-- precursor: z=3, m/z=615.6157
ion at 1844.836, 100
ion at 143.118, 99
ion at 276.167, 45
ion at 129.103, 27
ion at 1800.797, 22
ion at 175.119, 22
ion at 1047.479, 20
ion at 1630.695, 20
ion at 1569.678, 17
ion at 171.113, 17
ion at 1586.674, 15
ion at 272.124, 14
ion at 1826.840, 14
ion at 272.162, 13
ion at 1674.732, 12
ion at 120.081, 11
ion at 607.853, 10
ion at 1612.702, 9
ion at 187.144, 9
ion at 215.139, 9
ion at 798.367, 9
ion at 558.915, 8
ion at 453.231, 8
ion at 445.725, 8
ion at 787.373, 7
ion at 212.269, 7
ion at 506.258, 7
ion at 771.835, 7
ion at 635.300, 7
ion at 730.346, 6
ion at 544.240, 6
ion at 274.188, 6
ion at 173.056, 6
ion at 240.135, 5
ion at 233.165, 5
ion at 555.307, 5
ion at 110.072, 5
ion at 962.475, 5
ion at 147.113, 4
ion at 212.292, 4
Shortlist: {"GITISTAHVEYETETR and a calcium ion in place of two protons (+37.947 Da), position not fixed by the fragments": "tentative, 40%"}
Precursor neutral mass: 1843.825 Da
Peak annotations:
- y1, 175.12
- y2, 276.17
- y4, 506.26
- y5, 635.30
- y6, 798.37
- y14, 1674.73
- y14³⁺, 558.92
- b2, 171.11
- b3, 272.16
- b10, 1047.48
- b14, 1569.68
- a2, 143.12
- prec, 1844.84
- internal IT-CO, 187.14
- internal IT, 215.14
- imm H, 110.07

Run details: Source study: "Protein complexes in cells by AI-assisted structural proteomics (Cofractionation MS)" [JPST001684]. Source species: Bacillus subtilis subsp. subtilis str. 168. Sample conditions: strain: 168. The digestion used trypsin. The peptides were measured on Q Exactive.